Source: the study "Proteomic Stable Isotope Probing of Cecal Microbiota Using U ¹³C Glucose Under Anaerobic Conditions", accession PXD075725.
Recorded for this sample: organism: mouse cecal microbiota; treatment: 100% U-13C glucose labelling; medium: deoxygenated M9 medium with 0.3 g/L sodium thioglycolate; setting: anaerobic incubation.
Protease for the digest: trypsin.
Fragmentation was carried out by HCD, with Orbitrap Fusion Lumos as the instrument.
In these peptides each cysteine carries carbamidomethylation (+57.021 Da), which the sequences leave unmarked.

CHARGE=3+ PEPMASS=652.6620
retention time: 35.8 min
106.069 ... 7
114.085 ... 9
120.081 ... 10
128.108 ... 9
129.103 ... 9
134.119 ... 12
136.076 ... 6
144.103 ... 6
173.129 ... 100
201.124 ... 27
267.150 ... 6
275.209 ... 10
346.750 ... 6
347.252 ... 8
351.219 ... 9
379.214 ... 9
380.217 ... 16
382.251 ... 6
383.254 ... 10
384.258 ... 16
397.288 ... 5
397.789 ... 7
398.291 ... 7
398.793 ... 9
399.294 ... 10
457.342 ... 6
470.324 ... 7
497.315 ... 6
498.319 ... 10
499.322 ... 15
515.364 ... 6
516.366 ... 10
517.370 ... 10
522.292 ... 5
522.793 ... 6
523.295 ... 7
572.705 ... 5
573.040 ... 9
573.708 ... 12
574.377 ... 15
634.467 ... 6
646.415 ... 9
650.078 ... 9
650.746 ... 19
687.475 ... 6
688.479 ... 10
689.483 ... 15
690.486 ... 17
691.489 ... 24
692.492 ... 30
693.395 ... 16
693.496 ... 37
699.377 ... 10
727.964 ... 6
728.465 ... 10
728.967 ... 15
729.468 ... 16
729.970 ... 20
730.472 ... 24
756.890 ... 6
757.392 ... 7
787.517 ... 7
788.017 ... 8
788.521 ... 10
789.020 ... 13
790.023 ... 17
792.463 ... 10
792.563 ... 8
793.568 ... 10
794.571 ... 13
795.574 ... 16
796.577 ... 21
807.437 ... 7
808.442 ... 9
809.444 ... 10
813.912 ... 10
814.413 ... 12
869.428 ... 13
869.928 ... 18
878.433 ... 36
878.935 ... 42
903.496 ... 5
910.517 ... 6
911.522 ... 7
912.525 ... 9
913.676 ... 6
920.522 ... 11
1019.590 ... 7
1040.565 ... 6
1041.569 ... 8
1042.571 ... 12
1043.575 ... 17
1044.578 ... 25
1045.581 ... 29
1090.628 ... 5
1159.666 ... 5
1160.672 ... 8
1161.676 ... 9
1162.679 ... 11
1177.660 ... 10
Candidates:
- TVENDGYSAVQVGFVDKK	0.99
Elemental formula: C86H134N22O30
Theoretical neutral mass: 1954.9636 Da
Error: +0.3 ppm
Explained intensity: 30%
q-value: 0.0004
Residues whose order the peaks leave open: T1-V2, G6-Y7, G13-D16
Explained peaks: 120.081 = imm F, 129.103 = y(1)-H2O, 136.076 = imm Y, 173.129 = a(2), 201.124 = b(2), 275.209 = y(2), 693.395 = y(6), 699.377 = y(13)(2+), 756.890 = y(14)(2+), 757.392 = y(14)(2+) iso1, 792.463 = y(7), 813.912 = y(15)(2+), 814.413 = y(15)(2+) iso1, 869.428 = y(16)-H2O(2+), 869.928 = y(16)-NH3(2+), 878.433 = y(16)(2+), 878.935 = y(16)(2+) iso1, 903.496 = y(8)-NH3, 920.522 = y(8), 1019.590 = y(9), 1090.628 = y(10), 1177.660 = y(11)